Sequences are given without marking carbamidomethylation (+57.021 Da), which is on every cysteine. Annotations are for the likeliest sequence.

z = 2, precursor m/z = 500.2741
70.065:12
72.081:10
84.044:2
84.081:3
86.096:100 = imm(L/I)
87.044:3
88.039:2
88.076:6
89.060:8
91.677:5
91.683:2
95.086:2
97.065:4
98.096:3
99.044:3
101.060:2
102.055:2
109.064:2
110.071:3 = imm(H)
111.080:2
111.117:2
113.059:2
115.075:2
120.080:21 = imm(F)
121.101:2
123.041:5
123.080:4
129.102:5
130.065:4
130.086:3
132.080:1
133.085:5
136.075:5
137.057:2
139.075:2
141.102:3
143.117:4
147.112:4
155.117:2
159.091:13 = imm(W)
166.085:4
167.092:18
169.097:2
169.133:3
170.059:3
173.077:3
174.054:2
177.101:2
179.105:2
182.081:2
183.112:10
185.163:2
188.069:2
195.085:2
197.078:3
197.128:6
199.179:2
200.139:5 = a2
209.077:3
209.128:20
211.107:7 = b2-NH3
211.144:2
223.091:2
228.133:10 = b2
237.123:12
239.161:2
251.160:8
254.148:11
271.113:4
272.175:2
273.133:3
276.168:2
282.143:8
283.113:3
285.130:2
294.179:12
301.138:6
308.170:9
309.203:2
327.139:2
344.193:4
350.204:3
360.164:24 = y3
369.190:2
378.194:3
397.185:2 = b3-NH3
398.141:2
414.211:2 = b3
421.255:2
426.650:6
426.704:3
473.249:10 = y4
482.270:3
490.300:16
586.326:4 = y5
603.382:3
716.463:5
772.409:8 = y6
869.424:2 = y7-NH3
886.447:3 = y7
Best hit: LNWILHFG 0.98
Modified residues: none
Molecular formula: C50H70N12O10
Monoisotopic mass: 998.5338 Da
Explained intensity: 38%
Stretches of unproven order: H6-G8

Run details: Sample conditions: material: liver. Proteolysis was carried out with trypsin. The method of fragmentation was HCD.